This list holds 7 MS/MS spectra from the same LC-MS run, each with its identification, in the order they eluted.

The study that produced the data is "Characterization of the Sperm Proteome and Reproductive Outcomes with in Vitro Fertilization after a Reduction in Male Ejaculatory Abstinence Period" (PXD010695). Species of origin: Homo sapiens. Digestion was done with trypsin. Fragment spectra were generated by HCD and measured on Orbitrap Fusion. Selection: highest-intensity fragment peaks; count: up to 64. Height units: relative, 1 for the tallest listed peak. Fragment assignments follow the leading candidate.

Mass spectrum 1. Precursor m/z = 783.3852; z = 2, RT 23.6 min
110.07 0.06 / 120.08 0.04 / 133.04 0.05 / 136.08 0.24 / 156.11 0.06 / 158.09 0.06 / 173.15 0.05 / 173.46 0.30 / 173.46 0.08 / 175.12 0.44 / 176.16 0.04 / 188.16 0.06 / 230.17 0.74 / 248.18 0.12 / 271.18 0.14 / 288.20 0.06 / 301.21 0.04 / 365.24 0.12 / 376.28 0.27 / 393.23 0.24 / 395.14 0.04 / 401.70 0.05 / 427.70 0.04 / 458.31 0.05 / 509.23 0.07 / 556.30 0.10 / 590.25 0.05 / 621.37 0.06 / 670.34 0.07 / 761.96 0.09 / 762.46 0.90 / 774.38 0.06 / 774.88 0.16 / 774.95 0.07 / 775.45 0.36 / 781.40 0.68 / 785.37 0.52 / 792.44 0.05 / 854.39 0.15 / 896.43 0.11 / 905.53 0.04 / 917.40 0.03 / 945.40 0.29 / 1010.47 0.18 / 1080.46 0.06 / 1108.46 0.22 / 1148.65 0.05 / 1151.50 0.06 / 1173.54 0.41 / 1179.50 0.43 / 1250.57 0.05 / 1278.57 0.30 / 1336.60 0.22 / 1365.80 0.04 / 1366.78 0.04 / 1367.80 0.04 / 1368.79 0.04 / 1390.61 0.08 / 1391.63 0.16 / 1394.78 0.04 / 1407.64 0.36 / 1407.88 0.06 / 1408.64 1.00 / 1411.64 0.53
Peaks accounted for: y1 175.12, y2 288.20, y4 458.31, y5 621.37, y6 781.40, y7 896.43, y8 1010.47, y9 1173.54, b1 393.23, b2 556.30, b3 670.34, b4 785.37, b5 945.40, b6 1108.46, b7 1179.50, b8 1278.57, y1-17 158.09, y2-17 271.18, a1 365.24, a5 917.40, a7 1151.50, a8 1250.57, precursor-18^2 774.38, precursor-17^2 774.88, int C(cam)YA 395.14, imm(C(cam)) 133.04, imm(Y) 136.08, cleaved tag 230.17
Candidate: (tmt)-YYNDC(cam)YAVLR
Confidence in the match: 99%
Other possibilities: none close
Calculated mass: 1564.7547 Da | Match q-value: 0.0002 | Source protein: PRKCA-binding protein (PICK1, Q9NRD5) | Taxon: Homo sapiens | Observed mass: 1564.756 Da

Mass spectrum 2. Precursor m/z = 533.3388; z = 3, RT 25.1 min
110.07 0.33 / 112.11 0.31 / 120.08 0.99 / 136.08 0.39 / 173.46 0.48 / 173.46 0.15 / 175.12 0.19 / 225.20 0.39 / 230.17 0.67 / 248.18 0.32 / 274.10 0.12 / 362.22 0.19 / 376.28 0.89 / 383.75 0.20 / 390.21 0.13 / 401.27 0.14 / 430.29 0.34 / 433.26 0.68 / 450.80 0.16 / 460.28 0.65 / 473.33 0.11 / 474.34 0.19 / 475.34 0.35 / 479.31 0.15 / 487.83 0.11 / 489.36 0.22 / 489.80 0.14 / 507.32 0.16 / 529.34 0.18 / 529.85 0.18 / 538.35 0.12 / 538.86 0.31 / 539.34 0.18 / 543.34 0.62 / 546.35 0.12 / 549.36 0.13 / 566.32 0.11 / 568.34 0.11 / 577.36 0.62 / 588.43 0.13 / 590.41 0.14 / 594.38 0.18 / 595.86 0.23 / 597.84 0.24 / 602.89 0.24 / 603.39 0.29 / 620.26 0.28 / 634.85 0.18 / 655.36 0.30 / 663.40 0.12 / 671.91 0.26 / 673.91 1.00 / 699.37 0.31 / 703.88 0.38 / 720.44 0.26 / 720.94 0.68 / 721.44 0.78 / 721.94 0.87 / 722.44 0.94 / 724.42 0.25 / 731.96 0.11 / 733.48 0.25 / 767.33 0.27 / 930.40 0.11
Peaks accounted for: y1 376.28, y2 507.32, y4 733.48, y6^2 603.39, b3^2 433.26, b4^2 489.80, b5^2 546.35, imm(Y) 136.08, cleaved tag 230.17
Candidate: (tmt)-YK(tmt)DLLMK(tmt)
Confidence in the match: 98%
Other possibilities: none close
Calculated mass: 1596.9882 Da | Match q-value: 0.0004 | Source protein: Rac GTPase-activating protein 1 (RACGAP1, Q9H0H5) | Taxon: Homo sapiens | Observed mass: 1596.995 Da

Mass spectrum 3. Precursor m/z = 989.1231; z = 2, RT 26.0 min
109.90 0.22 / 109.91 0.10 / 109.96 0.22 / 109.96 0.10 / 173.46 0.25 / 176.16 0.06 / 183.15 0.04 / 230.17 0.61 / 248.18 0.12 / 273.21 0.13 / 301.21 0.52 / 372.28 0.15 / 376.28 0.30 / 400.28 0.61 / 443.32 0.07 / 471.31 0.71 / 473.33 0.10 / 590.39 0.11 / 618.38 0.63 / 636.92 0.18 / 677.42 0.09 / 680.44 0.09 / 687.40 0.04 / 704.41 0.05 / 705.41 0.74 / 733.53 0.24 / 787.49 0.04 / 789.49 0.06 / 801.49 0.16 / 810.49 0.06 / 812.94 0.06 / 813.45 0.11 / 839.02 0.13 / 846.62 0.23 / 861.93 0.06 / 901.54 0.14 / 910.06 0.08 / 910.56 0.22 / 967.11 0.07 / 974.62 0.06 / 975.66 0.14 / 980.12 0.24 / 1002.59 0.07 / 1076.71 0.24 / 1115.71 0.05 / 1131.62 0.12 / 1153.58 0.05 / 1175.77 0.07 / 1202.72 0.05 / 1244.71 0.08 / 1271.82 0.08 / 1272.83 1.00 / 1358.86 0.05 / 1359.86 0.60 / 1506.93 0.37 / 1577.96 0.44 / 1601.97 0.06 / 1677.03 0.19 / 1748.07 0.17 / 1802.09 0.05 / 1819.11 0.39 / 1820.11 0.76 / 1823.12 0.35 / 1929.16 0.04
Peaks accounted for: y1 376.28, y2 733.53, y3 846.62, y4 975.66, y5 1076.71, y6 1175.77, y7 1272.83, y7^2 636.92, y8 1359.86, y8^2 680.44, y9 1506.93, y10 1577.96, y10^2 789.49, y11 1677.03, y11^2 839.02, b1 301.21, b2 400.28, b3 471.31, b4 618.38, b5 705.41, b7 901.54, b8 1002.59, b9 1131.62, b10 1244.71, b11 1601.97, b11^2 801.49, b5-18 687.40, a1 273.21, a2 372.28, a3 443.32, a4 590.39, a5 677.42, precursor-18^2 980.12, cleaved tag 230.17
Candidate: (tmt)-AVAFSPVTELK(tmt)K(tmt)
Confidence in the match: 99%
Other possibilities: none close
Calculated mass: 1976.2279 Da | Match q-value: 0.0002 | Source protein: ATP-dependent 6-phosphofructokinase, liver type (PFKL, P17858) | Taxon: Homo sapiens | Observed mass: 1976.232 Da

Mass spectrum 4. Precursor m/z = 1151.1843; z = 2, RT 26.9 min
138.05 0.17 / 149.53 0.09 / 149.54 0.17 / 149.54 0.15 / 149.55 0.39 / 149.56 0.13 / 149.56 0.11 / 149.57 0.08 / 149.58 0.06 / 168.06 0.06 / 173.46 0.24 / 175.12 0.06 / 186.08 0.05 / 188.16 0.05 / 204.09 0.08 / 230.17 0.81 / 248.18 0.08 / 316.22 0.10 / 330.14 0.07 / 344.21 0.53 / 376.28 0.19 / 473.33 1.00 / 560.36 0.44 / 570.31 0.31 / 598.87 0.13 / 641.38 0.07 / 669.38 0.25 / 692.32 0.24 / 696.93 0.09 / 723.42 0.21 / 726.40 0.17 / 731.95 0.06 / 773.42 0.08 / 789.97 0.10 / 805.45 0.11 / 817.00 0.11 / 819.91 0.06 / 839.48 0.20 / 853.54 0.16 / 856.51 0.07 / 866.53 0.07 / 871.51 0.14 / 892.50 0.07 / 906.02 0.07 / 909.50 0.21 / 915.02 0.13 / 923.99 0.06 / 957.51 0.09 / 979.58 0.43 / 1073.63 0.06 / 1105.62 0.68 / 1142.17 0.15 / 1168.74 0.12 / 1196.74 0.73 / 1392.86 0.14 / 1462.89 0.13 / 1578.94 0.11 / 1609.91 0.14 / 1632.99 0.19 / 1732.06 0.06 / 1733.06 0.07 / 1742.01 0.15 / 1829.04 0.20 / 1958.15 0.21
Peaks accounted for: y1 376.28, y2 473.33, y3 560.36, y4 723.42, y5 909.50, y7 1105.62, y8 1462.89, y8^2 731.95, y10 1632.99, y10^2 817.00, y11 1732.06, y11^2 866.53, y13 1958.15, y13^2 979.58, b1 344.21, b3 570.31, b4 669.38, b5 726.40, b6 839.48, b7 1196.74, b7^2 598.87, b9 1392.86, b9^2 696.93, b10 1578.94, b10^2 789.97, b11 1742.01, b11^2 871.51, b12 1829.04, b12^2 915.02, b12-18^2 906.02, a1 316.22, a4 641.38, a7 1168.74, precursor-18^2 1142.17, int PEVGLK(tmt) 853.54, cleaved tag 230.17, y11 iso1 1733.06
Candidate: (tmt)-NPEVGLK(tmt)PVWYSPK(tmt)
Confidence in the match: 99%
Other possibilities: none close
Calculated mass: 2300.3501 Da | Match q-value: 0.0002 | Source protein: Bifunctional glutamate/proline--tRNA ligase (EPRS1, P07814) | Taxon: Homo sapiens | Observed mass: 2300.354 Da

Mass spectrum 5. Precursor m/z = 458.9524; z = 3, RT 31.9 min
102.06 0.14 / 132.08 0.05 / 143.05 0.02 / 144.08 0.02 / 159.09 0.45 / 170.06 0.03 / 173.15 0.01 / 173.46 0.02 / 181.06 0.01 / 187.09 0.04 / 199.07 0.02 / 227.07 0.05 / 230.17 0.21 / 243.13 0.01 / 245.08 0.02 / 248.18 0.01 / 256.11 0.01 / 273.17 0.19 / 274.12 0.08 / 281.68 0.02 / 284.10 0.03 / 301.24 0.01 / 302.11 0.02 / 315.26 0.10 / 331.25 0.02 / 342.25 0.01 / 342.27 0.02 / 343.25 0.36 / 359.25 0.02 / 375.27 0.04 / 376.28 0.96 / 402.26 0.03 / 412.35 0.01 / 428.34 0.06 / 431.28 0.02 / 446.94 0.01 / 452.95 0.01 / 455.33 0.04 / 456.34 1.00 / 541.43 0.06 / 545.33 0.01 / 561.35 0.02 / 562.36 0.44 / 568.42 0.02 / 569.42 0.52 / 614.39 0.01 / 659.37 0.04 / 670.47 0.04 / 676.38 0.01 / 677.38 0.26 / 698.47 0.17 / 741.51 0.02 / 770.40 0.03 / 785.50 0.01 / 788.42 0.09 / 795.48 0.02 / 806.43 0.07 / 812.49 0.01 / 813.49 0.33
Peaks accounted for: y1 376.28, y2 562.36, y2^2 281.68, y3 677.38, y4 806.43, b1 343.25, b2 456.34, b3 569.42, b4 698.47, b5 813.49, y1-17 359.25, y2-17 545.33, y2-17^2 273.17, y3-18 659.37, y4-18 788.42, b5-18 795.48, a1 315.26, a2 428.34, a3 541.43, a4 670.47, a5 785.50, precursor-18^3 452.95, int ED-18 227.07, int IE 243.13, int ED 245.08, int DW-28 274.12, int DW 302.11, imm(E) 102.06, imm(W) 159.09, cleaved tag 230.17
Candidate: (tmt)-ILIEDWK(tmt)
Confidence in the match: 99%
Other possibilities: none close
Calculated mass: 1373.8324 Da | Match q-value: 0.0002 | Source protein: Glucosidase 2 subunit beta (PRKCSH, P14314) | Taxon: Homo sapiens | Observed mass: 1373.835 Da

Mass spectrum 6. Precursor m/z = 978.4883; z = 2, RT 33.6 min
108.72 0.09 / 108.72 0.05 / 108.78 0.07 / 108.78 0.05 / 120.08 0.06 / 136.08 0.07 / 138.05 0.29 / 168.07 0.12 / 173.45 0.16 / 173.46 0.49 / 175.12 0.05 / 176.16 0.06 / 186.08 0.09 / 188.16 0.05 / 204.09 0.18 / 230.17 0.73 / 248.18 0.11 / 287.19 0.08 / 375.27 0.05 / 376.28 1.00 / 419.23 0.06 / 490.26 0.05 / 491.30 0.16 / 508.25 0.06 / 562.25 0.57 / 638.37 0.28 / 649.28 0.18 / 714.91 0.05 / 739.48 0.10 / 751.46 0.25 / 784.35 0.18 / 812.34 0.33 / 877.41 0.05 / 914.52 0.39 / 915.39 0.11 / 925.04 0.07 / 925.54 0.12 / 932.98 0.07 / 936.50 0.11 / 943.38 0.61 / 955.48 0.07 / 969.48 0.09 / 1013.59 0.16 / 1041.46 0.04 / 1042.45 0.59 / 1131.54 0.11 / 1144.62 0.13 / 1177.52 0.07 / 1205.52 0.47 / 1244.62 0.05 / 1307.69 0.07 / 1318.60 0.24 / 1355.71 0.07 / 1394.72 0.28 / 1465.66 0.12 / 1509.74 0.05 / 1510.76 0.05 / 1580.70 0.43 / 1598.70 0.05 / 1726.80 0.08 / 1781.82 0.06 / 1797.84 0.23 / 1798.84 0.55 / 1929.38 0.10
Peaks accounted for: y1 376.28, y2 491.30, y3 638.37, y4 751.46, y5 914.52, y6 1013.59, y7 1144.62, y8 1307.69, y9 1394.72, y10 1509.74, b1 287.19, b3 562.25, b4 649.28, b5 812.34, b6 943.38, b7 1042.45, b8 1205.52, b9 1318.60, b10 1465.66, b11 1580.70, a2 419.23, a5 784.35, a6 915.39, a8 1177.52, precursor-18^2 969.48, imm(F) 120.08, imm(Y) 136.08, cleaved tag 230.17
Candidate: (tmt)-GC(cam)DSYMVYLFDK(tmt)
Confidence in the match: 99%
Other possibilities: none close
Calculated mass: 1954.9575 Da | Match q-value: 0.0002 | Source protein: Inhibitor of nuclear factor kappa-B kinase subunit alpha (CHUK, O15111) | Taxon: Homo sapiens | Observed mass: 1954.962 Da

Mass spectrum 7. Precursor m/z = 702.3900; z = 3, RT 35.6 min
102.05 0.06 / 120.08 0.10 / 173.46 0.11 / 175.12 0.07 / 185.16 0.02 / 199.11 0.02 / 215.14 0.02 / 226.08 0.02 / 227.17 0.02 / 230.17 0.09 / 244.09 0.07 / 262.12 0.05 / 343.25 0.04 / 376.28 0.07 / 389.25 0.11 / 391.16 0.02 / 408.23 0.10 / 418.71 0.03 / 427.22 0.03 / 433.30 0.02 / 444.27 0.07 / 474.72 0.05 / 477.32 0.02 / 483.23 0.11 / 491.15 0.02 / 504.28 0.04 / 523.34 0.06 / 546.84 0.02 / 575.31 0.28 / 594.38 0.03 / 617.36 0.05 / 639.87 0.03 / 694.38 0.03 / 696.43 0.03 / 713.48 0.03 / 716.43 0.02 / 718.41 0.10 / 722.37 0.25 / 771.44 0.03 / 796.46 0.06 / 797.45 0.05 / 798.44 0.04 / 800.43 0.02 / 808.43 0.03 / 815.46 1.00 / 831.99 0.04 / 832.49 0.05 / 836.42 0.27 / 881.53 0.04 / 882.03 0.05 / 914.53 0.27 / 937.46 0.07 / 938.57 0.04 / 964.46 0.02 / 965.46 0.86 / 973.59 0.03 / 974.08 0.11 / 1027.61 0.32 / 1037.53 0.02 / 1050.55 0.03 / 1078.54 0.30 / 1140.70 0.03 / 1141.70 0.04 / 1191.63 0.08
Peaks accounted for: y1 175.12, y3 389.25, y4 504.28, y5 617.36, y6 718.41, y7 815.46, y7^2 408.23, y8 914.53, y9 1027.61, y10 1140.70, b2 444.27, b3 575.31, b4 722.37, b5 836.42, b6 965.46, b7 1078.54, b8 1191.63, y7-18 797.45, y7-17 798.44, a4 694.38, a5 808.43, a6 937.46, a7 1050.55, int PT 199.11, int TL 215.14, int NE-18 226.08, int II 227.17, int NE 244.09, int FN 262.12, int FNE 391.16, int PTLD 427.22, imm(E) 102.05, imm(F) 120.08, cleaved tag 230.17, y10 iso1 1141.70
Candidate: (tmt)-DVMFNEIIVPTLDTIR
Confidence in the match: 99%
Other possibilities: none close
Calculated mass: 2104.1441 Da | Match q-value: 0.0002 | Source protein: Dynein axonemal heavy chain 7 (DNAH7, Q8WXX0) | Taxon: Homo sapiens | Observed mass: 2104.148 Da